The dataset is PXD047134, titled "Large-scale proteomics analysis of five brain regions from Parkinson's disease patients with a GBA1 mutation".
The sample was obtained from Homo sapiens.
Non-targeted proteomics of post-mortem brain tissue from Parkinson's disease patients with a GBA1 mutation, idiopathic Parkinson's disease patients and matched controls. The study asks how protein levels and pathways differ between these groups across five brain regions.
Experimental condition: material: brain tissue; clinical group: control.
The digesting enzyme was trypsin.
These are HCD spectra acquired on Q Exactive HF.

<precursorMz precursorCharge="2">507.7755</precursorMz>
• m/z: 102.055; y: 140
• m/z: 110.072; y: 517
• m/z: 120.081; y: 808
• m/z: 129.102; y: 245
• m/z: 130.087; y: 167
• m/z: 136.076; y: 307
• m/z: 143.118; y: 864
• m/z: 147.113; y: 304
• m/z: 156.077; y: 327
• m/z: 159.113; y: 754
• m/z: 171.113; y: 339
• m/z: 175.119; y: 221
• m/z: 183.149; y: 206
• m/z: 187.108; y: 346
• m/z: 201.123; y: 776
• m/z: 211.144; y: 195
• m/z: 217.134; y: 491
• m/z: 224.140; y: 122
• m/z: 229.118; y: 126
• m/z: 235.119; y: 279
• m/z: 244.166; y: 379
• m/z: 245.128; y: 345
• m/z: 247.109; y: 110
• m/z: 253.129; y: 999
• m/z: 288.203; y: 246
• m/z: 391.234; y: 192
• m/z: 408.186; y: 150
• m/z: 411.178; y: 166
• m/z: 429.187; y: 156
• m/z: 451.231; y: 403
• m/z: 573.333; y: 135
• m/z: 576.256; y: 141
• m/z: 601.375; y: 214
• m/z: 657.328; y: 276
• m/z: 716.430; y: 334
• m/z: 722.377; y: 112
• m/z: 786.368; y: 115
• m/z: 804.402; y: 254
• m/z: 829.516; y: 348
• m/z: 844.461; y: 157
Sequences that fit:
1. IPFYLQPH | 0.99
Modifications: none | Intensity explained: 34% | Protein match: WD repeat-containing protein 48 (WDR48, Q8TAF3) | Location: 565-572 | Species: Homo sapiens | Observed mass: 1013.536 Da | Stretches of unproven order: F3-Q6
Labelled peaks:
110.07  immonium H
120.08  immonium F
136.08  immonium Y
156.08  y1
183.15  a2
211.14  b2
235.12  y2-H2O
253.13  y2
451.23  y7++
804.40  y6